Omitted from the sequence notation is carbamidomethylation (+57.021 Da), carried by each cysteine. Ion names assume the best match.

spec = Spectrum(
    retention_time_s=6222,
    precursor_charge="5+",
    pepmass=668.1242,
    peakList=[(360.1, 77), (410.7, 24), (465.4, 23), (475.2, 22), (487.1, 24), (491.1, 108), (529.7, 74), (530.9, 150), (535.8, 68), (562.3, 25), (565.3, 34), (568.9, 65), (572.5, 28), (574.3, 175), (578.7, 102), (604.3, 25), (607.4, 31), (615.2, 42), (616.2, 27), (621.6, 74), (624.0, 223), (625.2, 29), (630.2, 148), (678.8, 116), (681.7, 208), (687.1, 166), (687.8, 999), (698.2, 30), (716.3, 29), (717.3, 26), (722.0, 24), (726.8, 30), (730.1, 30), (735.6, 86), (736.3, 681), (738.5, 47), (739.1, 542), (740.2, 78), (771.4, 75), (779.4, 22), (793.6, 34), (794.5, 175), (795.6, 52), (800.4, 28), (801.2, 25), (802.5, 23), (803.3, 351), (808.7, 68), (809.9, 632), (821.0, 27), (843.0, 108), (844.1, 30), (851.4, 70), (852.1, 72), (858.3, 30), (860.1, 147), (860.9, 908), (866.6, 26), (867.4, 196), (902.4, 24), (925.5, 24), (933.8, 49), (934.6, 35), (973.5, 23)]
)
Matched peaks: y9^2+ = 530.9; y14^3+ = 574.3; b15^3+ = 578.7; y10^2+ = 624.0; b11^2+ = 630.2; b12^2+ or y17-H2O^3+ = 687.8; y6 = 716.3; b13^2+ = 736.3; y12^2+ = 739.1; y13^2+ or y20^3+ = 803.3; b14^2+ = 809.9; y14^2+ = 860.1; b15^2+ = 867.4; y7 = 902.4
Best candidate: LSKKYPIVSIEDPFDQDDWSAWTHMKAE
Est. probability: 0.99
Calculated mass: 3335.5809 Da | Precursor mass error: +1.1 ppm | Intensity explained: 55% | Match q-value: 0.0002 | From protein: Enolase 1-1 (eno101, P40370) | Organism: Schizosaccharomyces pombe | Observed mass: 3335.585 Da

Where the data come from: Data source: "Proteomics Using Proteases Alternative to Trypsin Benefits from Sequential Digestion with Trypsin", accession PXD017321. Sample: Schizosaccharomyces pombe OY26. Experimental condition: strain: oy26; material: whole cell lysate; extract: in-gel digest with GluC. Cleaved with Glu-C. The instrument was LTQ Orbitrap Elite, and the fragmentation method was CID. Expect fragment mass errors of up to 0.5 m/z.